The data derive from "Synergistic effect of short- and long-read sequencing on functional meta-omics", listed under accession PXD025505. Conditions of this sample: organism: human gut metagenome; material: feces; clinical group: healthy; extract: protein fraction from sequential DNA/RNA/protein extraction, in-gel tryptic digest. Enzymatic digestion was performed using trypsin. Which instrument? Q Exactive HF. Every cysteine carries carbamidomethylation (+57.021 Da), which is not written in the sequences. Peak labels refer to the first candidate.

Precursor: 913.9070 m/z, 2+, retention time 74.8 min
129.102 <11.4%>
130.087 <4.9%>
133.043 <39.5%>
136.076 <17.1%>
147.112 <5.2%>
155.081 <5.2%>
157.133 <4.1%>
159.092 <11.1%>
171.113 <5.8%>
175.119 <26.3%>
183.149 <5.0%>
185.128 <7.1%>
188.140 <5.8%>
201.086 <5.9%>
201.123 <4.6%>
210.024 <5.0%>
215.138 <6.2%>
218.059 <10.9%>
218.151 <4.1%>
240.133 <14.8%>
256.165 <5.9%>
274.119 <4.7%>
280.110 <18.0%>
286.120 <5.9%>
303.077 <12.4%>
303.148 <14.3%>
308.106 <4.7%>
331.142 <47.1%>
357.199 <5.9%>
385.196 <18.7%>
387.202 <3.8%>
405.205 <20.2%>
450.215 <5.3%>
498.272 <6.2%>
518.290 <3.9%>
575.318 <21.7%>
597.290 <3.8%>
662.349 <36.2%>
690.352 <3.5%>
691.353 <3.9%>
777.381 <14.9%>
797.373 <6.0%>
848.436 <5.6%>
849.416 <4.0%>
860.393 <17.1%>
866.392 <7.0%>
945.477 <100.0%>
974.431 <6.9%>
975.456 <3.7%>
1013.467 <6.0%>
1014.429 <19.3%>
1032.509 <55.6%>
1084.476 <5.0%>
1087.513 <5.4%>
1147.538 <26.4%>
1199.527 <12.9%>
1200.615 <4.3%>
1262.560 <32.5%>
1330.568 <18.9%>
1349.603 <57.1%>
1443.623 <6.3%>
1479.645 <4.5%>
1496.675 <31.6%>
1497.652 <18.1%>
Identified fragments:
175.119: y1
405.205: y3
518.290: y4
575.318: y5
662.349: y6
848.436: y7
945.477: y8
1032.509: y9
1147.538: y10
1262.560: y11
1349.603: y12
1496.675: y13
171.113: b2
331.142: b3
387.202: y3-H2O
1479.645: y13-NH3
303.148: a3
215.138: IT internal
218.059: GC internal
274.119: WS internal
280.110: CF-CO internal
308.106: CF internal
133.043: imm C(cam)
159.092: imm W
Proposed peptide: LGCFSDDSPWSGITER (confidence 0.99)
Mods: only the fixed ones
Elemental formula: C78H115N21O28S
Share of listed intensity explained: 64%
Backbone bonds with an ion: 13 of 15
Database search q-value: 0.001
Measured neutral mass: 1825.799 Da
Order taken from the database: L1-G2, T14-E15